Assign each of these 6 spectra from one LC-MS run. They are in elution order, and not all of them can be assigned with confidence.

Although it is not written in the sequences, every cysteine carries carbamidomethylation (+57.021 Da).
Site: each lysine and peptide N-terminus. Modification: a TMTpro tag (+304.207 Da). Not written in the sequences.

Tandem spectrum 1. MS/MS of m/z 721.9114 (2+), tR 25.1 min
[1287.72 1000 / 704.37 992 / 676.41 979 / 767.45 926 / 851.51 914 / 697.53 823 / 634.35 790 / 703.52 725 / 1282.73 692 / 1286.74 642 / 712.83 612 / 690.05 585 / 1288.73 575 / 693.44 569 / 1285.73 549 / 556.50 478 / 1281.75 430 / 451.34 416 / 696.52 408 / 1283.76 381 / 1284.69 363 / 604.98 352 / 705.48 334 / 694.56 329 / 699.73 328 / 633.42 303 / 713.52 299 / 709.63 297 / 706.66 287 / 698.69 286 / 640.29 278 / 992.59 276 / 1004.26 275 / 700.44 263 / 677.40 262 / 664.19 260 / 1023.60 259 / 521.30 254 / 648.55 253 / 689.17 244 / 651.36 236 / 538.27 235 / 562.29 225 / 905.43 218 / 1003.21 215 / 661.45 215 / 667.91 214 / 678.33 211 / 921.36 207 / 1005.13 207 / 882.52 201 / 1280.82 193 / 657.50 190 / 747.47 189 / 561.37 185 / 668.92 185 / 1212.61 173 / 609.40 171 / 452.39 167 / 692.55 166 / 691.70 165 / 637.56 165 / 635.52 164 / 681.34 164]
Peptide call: NAAN(deam)ASASK
Estimated confidence: 0.60
Not ruled out: N(deam)AANASASK (confidence 0.35)
Same sequence; the site is what is uncertain.
Fragment assignments for the leading candidate: y1 = 451.34; y1 13C = 452.39; y2-NH3 = 521.30; y2 = 538.27; b3 = 561.37; y3 = 609.40; b4 = 676.41; b4 13C = 677.40; y4 = 696.52; prec-H2O 2+ = 712.83; b5 = 747.47; y5 = 767.45; y6 = 882.52; b7 = 905.43; b8 = 992.59

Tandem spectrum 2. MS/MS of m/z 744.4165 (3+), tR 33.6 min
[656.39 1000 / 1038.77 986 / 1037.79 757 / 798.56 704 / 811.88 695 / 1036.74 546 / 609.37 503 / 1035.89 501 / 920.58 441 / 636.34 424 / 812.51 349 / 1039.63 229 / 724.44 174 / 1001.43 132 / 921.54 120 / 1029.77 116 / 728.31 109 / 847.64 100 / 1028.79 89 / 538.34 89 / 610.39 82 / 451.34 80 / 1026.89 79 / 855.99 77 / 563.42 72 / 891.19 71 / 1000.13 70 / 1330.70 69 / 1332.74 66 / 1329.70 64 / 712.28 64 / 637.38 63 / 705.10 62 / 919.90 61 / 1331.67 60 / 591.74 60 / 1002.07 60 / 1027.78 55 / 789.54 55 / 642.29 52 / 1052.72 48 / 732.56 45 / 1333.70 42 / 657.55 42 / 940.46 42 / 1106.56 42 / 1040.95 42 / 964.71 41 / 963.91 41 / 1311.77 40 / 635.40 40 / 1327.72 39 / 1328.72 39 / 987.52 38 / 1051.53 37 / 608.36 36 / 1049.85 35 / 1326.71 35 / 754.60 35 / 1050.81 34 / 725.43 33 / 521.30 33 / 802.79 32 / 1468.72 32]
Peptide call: SEN(deam)GKGEPVDASK
Estimated confidence: 0.98
Molecular formula: C77[13C]21H162N18[15N]6O33; Calculated monoisotopic mass: 2230.2263 Da; Precursor mass error: +0.6 ppm; Matched intensity: 47%
Fragment assignments: y1 = 451.34; y2 = 538.34; b5 2+ = 563.42; a3 = 608.36; y3 = 609.37; y3 13C = 610.39; b3 = 636.34; b3 13C = 637.38; b7 2+ = 656.39; b8 2+ = 705.10; y4 = 724.44; y4 13C = 725.43; b9 2+ = 754.60; y10 2+ = 798.56; b10 2+ = 811.88; b11 2+ = 847.64; y11 2+ = 855.99; b12 2+ = 891.19; y6 or y12 2+ = 920.58; y8 = 1106.56; b7 = 1311.77

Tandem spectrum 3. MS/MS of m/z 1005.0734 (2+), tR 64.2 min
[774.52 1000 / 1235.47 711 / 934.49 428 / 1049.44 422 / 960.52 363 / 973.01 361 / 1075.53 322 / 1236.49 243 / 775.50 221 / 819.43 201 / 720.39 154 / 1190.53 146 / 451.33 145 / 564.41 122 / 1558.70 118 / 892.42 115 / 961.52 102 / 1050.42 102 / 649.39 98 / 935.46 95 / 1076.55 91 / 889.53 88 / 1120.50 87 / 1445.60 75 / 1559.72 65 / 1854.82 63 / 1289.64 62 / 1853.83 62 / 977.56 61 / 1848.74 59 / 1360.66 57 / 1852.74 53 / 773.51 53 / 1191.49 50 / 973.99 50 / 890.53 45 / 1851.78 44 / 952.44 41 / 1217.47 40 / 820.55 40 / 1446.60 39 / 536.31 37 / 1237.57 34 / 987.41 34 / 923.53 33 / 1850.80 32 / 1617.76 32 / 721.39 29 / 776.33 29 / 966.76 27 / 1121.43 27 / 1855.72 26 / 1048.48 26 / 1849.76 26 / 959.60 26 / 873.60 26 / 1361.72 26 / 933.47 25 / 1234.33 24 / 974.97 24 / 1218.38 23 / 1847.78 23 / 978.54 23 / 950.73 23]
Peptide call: SGSLAVDN(deam)ADPILK
Estimated confidence: 0.98
Molecular formula: C76[13C]14H151N17[15N]4O29; Calculated monoisotopic mass: 2008.1338 Da; Precursor mass error: -0.8 ppm; Matched intensity: 81%
Fragment assignments: y1 = 451.33; b3 = 536.31; y2 = 564.41; b4 = 649.39; b5 = 720.39; b5 13C = 721.39; y4 = 774.52; y4 13C = 775.50; b6 = 819.43; b6 13C = 820.55; y5 = 889.53; y5 13C = 890.53; b7 = 934.49; b7 13C = 935.46; y6 = 960.52; y6 13C = 961.52; b8 = 1049.44; b8 13C = 1050.42; y7 = 1075.53; y7 13C = 1076.55; b9 = 1120.50; b9 13C = 1121.43; y8 = 1190.53; y8 13C = 1191.49; b10-H2O = 1217.47; b10-H2O 13C = 1218.38; b10 = 1235.47; b10 13C = 1236.49; y9 = 1289.64; y10 = 1360.66; y10 13C = 1361.72; b12 = 1445.60; b12 13C = 1446.60; b13 = 1558.70; b13 13C = 1559.72; y13 = 1617.76

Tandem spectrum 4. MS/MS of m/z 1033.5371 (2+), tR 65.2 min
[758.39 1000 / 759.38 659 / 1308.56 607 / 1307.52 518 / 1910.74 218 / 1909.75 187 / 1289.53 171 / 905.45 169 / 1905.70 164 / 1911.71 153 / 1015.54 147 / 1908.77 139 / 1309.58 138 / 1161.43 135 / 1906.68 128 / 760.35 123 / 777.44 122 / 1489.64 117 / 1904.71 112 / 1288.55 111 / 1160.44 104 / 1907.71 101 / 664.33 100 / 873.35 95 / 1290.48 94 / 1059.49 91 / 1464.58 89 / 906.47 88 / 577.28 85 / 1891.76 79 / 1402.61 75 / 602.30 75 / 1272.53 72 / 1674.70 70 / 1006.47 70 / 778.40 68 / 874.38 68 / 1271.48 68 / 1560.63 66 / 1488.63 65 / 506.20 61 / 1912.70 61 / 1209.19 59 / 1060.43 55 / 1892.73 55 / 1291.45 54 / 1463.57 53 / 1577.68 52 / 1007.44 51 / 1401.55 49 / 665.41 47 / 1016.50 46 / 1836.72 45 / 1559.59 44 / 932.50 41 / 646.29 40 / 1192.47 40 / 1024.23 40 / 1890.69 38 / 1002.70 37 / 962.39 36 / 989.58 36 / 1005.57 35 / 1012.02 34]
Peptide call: SNASIQTWDGVLQGER via the M+1 peak
Estimated confidence: 0.95
Molecular formula: C82[13C]7H142N24[15N]2O30; Calculated monoisotopic mass: 2064.0561 Da; Matched intensity: 46%
Fragment assignments: b2 = 506.20; b3 = 577.28; y5 = 602.30; b4-H2O = 646.29; b4 = 664.33; b4 13C = 665.41; y7 = 758.39; b5 = 777.44; b5 13C = 778.40; y8 = 873.35; y8 13C = 874.38; b6 = 905.45; b6 13C = 906.47; b7-NH3 = 989.58; b7 = 1006.47; b7 13C = 1007.44; y9 = 1059.49; y9 13C = 1060.43; y10 = 1160.44; b8 = 1192.47; y11-NH3 = 1271.48; y11 = 1288.55; b9-H2O = 1289.53; b9-H2O 13C = 1290.48; b9 = 1307.52; y12 = 1401.55; b11 = 1463.57; y13 = 1488.63

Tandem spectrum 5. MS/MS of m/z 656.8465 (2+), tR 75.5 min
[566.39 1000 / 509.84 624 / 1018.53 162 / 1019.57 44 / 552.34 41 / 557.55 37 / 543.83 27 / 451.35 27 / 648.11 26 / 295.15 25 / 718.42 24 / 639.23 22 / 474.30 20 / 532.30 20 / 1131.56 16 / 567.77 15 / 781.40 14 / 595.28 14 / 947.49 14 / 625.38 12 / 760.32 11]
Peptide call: QVWDNALY
Estimated confidence: 0.90
Molecular formula: C55[13C]7H90N12[15N]2O17; Calculated monoisotopic mass: 1311.6784 Da; Precursor mass error: +0.0 ppm; Matched intensity: 15%
Fragment assignments: y2 = 295.15; b2 = 532.30; y5 = 595.28; b3 = 718.42; b5 = 947.49; b6 = 1018.53; b6 13C = 1019.57; b7 = 1131.56

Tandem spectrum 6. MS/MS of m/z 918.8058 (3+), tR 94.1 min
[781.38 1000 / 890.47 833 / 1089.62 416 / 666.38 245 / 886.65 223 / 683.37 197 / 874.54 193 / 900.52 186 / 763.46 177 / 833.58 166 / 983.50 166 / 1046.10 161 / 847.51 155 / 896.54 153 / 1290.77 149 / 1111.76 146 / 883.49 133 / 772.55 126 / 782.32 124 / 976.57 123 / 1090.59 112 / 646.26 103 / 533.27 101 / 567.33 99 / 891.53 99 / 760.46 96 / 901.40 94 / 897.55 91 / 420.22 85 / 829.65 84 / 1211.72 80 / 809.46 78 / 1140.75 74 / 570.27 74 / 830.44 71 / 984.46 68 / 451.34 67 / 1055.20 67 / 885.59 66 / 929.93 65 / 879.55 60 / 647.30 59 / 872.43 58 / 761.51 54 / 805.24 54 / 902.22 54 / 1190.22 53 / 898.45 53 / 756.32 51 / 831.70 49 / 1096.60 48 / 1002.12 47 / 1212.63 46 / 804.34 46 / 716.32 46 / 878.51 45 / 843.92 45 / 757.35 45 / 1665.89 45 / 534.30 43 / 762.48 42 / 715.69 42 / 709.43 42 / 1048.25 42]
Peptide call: EVNISELPDEIDISSYIEQTR
Estimated confidence: 0.99
Molecular formula: C113[13C]7H193N27[15N]2O44; Calculated monoisotopic mass: 2753.3932 Da; Precursor mass error: +0.9 ppm; Matched intensity: 39%
Fragment assignments: y4 = 533.27; y4 13C = 534.30; y5 = 646.26; b4 = 760.46; b4 13C = 761.51; b11-H2O 2+ = 763.46; b11 2+ = 772.55; y6 = 809.46; y14 2+ = 833.58; b5 = 847.51; y7-H2O = 878.51; b13 2+ = 886.65; y7 = 896.54; y7 13C = 897.55; b14 2+ = 929.93; b6 = 976.57; y8 = 983.50; y8 13C = 984.46; b7 = 1089.62; b7 13C = 1090.59; y9 = 1096.60; y19 2+ or b17 2+ = 1111.76; y10 = 1211.72; y10 13C = 1212.63; b20 2+ = 1290.77; y14 = 1665.89

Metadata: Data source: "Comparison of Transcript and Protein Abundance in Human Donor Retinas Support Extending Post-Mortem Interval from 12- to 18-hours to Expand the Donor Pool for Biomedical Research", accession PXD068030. The biological material was derived from Homo sapiens. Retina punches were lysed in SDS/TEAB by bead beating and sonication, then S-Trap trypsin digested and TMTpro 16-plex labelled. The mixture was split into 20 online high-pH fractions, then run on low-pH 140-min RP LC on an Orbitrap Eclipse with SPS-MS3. Experimental condition: material: retina (macular punch inferior to fovea); mixed in multiplex: post-mortem interval 12 h and 18 h, 7 donors; fraction: high pH fraction 22% acetonitrile. Digested with trypsin. The instrument was Orbitrap Eclipse, and the fragmentation method was CID. Fragment masses are of low resolution, good to about 0.5 m/z.